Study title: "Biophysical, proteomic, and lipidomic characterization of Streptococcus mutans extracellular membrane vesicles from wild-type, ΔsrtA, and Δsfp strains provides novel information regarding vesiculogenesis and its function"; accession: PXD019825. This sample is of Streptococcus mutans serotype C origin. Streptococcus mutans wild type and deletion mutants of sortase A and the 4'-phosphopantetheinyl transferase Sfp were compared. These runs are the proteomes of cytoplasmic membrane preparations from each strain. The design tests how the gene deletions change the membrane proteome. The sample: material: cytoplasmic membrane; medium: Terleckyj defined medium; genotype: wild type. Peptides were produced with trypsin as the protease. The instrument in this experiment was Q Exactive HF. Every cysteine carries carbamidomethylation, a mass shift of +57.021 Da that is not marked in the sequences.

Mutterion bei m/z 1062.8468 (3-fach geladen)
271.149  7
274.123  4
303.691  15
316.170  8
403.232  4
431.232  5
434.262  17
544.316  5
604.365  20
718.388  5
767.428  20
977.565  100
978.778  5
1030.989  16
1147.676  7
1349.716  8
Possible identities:
1. IAMAFDTDDNEQVGQTTSDGIPIYGISSIK - tentative
Neutral mass: 3185.519 Da
Explained peaks: y4 (434.262) | y6 (604.365) | y7 (767.428) | y9 (977.565) | y11 (1147.676) | y13 (1349.716) | b3 (316.170) | int AMA (274.123) | int PIYG (431.232) | int PIYGI (544.316)